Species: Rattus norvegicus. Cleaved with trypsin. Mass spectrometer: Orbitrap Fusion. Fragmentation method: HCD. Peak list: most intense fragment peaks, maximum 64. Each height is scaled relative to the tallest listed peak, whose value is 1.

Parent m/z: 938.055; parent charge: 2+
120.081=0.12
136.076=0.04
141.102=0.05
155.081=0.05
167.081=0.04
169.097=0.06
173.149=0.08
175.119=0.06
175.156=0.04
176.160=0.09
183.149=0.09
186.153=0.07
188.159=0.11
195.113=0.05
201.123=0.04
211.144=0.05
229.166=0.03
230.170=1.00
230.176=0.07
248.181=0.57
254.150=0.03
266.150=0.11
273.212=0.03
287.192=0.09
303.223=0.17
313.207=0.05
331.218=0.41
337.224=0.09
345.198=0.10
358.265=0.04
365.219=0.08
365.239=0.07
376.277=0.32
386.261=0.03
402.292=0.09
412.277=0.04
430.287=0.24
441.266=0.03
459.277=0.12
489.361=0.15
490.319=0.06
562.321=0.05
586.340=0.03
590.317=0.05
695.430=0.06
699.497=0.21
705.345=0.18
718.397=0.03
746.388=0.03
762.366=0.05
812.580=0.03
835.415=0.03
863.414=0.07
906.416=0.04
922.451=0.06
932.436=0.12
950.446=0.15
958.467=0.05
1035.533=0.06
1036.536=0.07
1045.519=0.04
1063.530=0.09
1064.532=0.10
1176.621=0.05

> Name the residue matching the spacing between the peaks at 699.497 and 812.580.
The gap amounts to 113.083; the matching residue is leucine or isoleucine (L/I) at residue mass 113.084.

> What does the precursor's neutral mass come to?
Neutral mass = 2 × (m/z − 1.00728) = 1874.095 Da.

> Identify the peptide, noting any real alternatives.
(tmt)-TQMDGTSLLPILK(tmt), near certain

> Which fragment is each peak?
230.170 intact tag, 331.218 b1, 376.277 y1, 699.497 y4, 705.345 b4, 303.223 a1, 950.446 b7, 489.361 y2, 459.277 b2, 932.436 b7-H2O, 1064.532 b8 M+1, 1063.530 b8, 863.414 b6, 1036.536 a8 M+1, 922.451 a7, 1035.533 a8, 590.317 b3, 762.366 b5, 1176.621 b9, 562.321 a3, 1045.519 b8-H2O, 358.265 y1-H2O, 812.580 y5, 835.415 a6, 441.266 b2-H2O

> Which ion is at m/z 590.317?
m/z 590.317 is labelled b3, which refers to the first 3 residues (TQM), charge 1+.

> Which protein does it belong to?
N-acetylglucosamine-6-sulfatase (Gns, Q32KJ5), residues 381 to 393.